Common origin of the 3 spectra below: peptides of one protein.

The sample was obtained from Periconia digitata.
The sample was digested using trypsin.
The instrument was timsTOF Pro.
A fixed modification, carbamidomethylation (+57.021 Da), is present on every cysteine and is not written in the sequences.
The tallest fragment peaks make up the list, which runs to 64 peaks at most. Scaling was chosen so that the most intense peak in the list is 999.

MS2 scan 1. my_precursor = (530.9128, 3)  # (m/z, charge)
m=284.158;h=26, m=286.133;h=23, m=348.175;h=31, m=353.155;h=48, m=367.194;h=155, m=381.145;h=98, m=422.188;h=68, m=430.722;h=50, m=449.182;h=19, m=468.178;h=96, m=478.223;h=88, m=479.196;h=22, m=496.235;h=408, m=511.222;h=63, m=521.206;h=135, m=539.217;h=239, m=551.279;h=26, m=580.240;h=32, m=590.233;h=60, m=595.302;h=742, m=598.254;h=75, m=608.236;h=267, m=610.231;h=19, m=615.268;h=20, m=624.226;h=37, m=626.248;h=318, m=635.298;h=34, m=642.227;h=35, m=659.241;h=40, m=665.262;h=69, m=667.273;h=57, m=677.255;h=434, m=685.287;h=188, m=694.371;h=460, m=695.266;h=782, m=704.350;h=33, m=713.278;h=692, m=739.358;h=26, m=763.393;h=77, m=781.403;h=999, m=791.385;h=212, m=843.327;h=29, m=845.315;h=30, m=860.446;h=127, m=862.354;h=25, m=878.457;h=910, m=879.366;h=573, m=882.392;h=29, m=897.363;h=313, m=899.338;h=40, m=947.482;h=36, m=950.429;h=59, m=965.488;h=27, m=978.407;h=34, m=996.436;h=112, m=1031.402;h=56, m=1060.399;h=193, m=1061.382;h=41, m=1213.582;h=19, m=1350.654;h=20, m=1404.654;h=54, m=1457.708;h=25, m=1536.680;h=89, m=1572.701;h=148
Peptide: DAGHSASSPSVVEGYK
Probability: 0.99
Could also be: none
Assigned peaks:
  284.16 internal-PSV
  353.16 a(4)+
  367.19 y(3)+
  381.15 b(4)+
  430.72 y(8)-H2O++
  449.18 b(10)++
  468.18 b(5)+
  478.22 y(4)-H2O+
  496.24 y(4)+
  511.22 a(6)+
  521.21 b(6)-H2O+
  539.22 b(6)+
  595.30 y(5)+
  598.25 a(7)+
  608.24 b(7)-H2O+
  626.25 b(7)+
  685.29 a(8)+
  694.37 y(6)+
  695.27 b(8)-H2O+
  713.28 b(8)+
  763.39 y(7)-H2O+
  781.40 y(7)+
  860.45 y(8)-H2O+
  878.46 y(8)+
  897.36 b(10)+
  947.48 y(9)-H2O+
  965.49 y(9)+
  978.41 b(11)-H2O+
  996.44 b(11)+
  1404.65 y(14)+

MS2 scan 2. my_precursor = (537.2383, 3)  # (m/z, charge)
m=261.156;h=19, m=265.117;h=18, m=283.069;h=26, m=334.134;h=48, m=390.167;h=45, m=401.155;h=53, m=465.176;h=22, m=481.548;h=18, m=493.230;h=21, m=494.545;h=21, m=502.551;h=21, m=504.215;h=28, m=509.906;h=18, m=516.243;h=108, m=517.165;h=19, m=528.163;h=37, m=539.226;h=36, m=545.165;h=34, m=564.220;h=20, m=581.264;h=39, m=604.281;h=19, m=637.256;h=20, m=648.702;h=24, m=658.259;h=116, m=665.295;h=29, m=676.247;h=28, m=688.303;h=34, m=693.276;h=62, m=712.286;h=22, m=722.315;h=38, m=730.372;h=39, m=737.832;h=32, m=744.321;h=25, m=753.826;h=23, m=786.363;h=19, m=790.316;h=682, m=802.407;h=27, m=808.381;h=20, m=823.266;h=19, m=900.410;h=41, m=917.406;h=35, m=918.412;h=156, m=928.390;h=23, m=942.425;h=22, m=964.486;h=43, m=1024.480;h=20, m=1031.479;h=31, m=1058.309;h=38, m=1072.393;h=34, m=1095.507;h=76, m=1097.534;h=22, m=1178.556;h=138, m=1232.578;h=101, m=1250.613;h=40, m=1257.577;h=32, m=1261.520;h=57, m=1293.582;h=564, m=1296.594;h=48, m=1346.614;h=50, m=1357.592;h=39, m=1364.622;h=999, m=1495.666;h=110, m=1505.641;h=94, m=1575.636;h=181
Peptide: NMADFIKPEYMHN
Probability: 0.99
Could also be: none
Assigned peaks:
  261.16 internal-FI
  401.16 y(3)+
  465.18 internal-MADF
  516.24 y(8)++
  564.22 y(4)+
  581.26 y(9)-NH3++
  658.26 internal-PEYMH
  676.25 y(5)-NH3+
  790.32 y(6)+
  900.41 y(7)-H2O+
  918.41 y(7)+
  1031.48 y(8)+
  1178.56 y(9)+
  1293.58 y(10)+
  1346.61 y(11)-H2O+
  1364.62 y(11)+
  1495.67 y(12)+

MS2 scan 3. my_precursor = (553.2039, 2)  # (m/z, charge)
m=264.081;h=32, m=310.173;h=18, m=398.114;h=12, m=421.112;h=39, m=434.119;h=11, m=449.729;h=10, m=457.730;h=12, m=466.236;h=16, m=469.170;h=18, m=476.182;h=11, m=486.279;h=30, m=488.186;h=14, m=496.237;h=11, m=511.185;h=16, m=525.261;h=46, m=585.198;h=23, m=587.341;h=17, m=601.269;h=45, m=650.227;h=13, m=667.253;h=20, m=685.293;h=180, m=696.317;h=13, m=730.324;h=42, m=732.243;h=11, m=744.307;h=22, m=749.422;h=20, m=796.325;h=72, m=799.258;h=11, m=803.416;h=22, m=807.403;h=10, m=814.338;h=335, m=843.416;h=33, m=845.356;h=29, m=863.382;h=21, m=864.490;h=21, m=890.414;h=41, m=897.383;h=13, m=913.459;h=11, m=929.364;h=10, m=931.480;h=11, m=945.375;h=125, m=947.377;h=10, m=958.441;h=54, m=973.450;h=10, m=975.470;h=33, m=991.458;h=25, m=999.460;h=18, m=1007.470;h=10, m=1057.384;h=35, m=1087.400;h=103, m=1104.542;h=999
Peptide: CMECGSAYK
Probability: 0.99
Could also be: none
Assigned peaks:
  264.08 a(2)+
  310.17 y(2)+
  421.11 b(3)+
  525.26 y(5)+
  685.29 y(6)+
  796.33 y(7)-H2O+
  814.34 y(7)+
  945.38 y(8)+

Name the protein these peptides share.
Cytochrome c oxidase subunit 4, mitochondrial (PDIGIT_LOCUS7793, A0A9W4UHC9).

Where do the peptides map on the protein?
DAGHSASSPSVVEGYK (38-53), CMECGSAYK (154-162), NMADFIKPEYMHN (191-203).

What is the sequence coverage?
19% of the protein: 38 of 203 residues.